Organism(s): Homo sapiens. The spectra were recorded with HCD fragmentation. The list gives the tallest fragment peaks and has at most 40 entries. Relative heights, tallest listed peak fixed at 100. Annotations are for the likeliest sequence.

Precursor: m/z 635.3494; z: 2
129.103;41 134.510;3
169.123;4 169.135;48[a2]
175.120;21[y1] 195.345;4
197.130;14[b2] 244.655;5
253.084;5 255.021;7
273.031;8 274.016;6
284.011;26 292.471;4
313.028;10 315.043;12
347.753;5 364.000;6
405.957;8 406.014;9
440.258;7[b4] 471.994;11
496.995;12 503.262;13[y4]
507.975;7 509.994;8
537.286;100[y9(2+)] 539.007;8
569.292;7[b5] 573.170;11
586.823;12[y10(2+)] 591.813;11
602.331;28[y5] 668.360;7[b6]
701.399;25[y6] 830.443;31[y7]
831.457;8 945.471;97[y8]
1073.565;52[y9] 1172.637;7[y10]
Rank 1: PVKDEVVVNDR
Probability correct: 99%
Molecular formula: C54H92N16O19
Error: +9.3 ppm
Intensity explained: 66%
Bond coverage: 8 of 10
Protein's organism: Homo sapiens